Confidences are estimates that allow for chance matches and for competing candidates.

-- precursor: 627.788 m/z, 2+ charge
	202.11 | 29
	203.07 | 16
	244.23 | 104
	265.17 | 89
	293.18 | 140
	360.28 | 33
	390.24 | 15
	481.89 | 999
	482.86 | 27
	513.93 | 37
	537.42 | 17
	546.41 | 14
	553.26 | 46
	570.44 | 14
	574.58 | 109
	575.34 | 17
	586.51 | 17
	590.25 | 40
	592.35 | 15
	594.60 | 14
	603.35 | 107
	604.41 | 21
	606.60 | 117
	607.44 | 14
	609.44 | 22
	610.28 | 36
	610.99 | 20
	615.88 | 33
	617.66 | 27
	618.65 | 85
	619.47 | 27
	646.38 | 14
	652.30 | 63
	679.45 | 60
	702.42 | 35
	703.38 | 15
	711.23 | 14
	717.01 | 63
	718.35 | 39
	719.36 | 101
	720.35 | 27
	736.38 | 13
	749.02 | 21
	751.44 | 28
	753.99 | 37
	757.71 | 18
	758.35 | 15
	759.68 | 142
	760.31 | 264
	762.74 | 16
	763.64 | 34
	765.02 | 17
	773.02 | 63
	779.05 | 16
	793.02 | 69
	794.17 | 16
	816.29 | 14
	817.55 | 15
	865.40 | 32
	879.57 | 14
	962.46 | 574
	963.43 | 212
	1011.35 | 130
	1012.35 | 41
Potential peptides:
- YEPFDPFDPK - 0.99
PTMs: none
Share of listed intensity explained: 58%
Protein: Uncharacterized protein (A0A8W8KRI6)
Labelled peaks:
481.89: y8^2
962.46: y8
963.43: y8 iso1
293.18: b2
1011.35: b8
603.35: y5
244.23: y2
265.17: a2
618.65: precursor-H2O^2
652.30: b5
1012.35: b8 iso1
718.35: y6
865.40: y7
604.41: y5 iso1

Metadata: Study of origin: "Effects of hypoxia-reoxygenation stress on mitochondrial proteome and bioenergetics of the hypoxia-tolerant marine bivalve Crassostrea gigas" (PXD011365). The biological material was derived from Magallana gigas. Sample details: material: gill mitochondria; extract: phosphoprotein-enriched mitochondrial proteins. For digestion, trypsin was used. Expect fragment mass errors of up to 0.5 m/z.